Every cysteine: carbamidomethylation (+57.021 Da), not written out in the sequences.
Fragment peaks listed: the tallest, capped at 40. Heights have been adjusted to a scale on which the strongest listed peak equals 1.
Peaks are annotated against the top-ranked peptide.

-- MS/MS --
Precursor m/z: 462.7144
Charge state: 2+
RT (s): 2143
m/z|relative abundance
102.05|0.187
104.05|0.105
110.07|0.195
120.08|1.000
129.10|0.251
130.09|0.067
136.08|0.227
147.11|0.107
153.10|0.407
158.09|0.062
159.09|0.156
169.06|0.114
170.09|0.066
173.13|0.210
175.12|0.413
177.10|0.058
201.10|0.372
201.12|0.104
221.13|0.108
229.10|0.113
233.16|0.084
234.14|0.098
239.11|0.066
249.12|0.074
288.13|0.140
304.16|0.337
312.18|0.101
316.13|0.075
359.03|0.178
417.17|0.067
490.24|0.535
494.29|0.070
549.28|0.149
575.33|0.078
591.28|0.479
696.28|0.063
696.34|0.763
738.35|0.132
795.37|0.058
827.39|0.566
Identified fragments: 102.05 [a1], 120.08 [imm. F], 158.09 [y1-NH3], 159.09 [imm. W], 169.06 [b2-H2O], 175.12 [y1], 221.13 [internal-FT-CO], 249.12 [internal-FT], 288.13 [internal-TW], 304.16 [y2], 316.13 [b3-H2O], 417.17 [b4-H2O], 490.24 [y3], 591.28 [y4], 738.35 [y5], 795.37 [y6]
Best hit: EGFTWER
Confidence: 0.99
Modified residues: none
Formula: C42H57N11O13
Monoisotopic mass: 923.4137 Da
Bonds covered: 6 of 6
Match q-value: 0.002
Neutral mass: 923.414 Da
Peptide ends: one end was not made by the enzyme
Order not fixed by the main ion series: none

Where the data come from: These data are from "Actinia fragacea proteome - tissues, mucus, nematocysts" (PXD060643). The sample under study is from Actinia fragacea. Sample conditions: extract: SDT buffer protein extract, trypsin digest. Protein cleavage by trypsin. Data were collected on Q Exactive HF.